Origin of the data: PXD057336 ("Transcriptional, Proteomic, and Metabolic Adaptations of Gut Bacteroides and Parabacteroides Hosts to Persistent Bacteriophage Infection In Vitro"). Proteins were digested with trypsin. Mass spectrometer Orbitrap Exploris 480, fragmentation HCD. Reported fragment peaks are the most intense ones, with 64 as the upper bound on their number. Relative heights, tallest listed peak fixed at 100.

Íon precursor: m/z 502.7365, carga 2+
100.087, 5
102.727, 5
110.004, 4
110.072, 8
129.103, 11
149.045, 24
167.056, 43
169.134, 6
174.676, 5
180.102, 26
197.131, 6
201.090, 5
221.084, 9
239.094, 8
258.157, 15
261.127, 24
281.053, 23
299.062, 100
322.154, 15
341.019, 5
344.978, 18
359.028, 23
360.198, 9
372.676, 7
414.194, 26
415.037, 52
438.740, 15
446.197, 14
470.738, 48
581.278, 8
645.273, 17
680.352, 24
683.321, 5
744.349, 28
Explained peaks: 110.072 = imm H, 197.131 = b2-CH4SO, 258.157 = y2-CH4SO, 261.127 = b2, 322.154 = y2, 360.198 = b3, 372.676 = y6++, 414.194 = y7-CH4SO++, 446.197 = y7++, 470.738 = prec-CH4SO++, 581.278 = y5-CH4SO, 645.273 = y5, 680.352 = y6-CH4SO, 683.321 = b6, 744.349 = y6
Putative peptide: IM[Oxidation]VAHDM[Oxidation]R
Conf.: 99%
Modified residues: oxidation on M2 and oxidation on M7
Elemental formula: C40H69N13O13S2
Theoretical neutral mass: 1003.4579 Da
Precursor mass error: +0.5 ppm
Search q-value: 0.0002
Protein match: GDP-mannose 4,6-dehydratase (gmd, A0A412Y6G4)
Location: 340-347
Taxon: Bacteroides intestinalis
Precursor neutral mass: 1003.458 Da
Order not shown by the fragments: A4-D6, M7-R8